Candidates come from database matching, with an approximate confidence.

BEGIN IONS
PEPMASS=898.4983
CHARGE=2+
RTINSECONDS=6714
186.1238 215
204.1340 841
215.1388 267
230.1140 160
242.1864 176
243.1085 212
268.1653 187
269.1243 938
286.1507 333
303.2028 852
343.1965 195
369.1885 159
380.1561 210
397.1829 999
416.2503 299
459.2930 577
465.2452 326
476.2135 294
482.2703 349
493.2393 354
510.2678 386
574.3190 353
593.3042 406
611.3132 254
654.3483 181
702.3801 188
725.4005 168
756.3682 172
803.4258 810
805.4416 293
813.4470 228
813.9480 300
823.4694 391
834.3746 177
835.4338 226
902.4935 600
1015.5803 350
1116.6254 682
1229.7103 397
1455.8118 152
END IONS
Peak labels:
- y2-H2O, 186.1238
- y2, 204.1340
- internal-LT, 215.1388
- internal-TQ, 230.1140
- internal-NQ, 243.1085
- b3, 268.1653
- internal-PGN, 269.1243
- y3, 303.2028
- internal-QLT, 343.1965
- internal-PGNQ, 397.1829
- y5, 459.2930
- internal-PGNQL, 510.2678
- y6, 574.3190
- internal-PGNQLT, 611.3132
- y7, 702.3801
- y8, 803.4258
- y16++, 813.4470
- y16++ iso1, 813.9480
- y9, 902.4935
- y10, 1015.5803
- y11, 1116.6254
- y12, 1229.7103
Interpretation: VAPGNQLTLVTQDGVVGK (confident)
PTMs: none
Theoretical neutral mass: 1794.9840 Da
Precursor mass error: -1.1 ppm
Explained intensity: 68%
Backbone bonds with an ion: 12 of 17
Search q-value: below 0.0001
Protein match: Large ribosomal subunit assembly factor BipA (typA, Q8KCJ5)
Protein's organism: Chlorobaculum tepidum
Measured neutral mass: 1794.982 Da
Order not fixed by the main ion series: V1-A2, G4-Q6, G14-V15, G17-K18

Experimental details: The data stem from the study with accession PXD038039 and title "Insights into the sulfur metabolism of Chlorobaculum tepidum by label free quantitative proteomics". Material from Chlorobaculum tepidum TLS was analysed. Label-free proteomics of the green sulfur bacterium Chlorobaculum tepidum at different metabolic states: sulfur production (10 h), start (20 h) and end (40 h) of sulfur consumption after incubation. Whole cell lysates and purified extracellular sulfur globules were analysed. Experimental condition: material: whole cell lysate; time: 40 hours post incubation. Enzymatic digestion was performed using trypsin. The spectra were recorded with HCD fragmentation.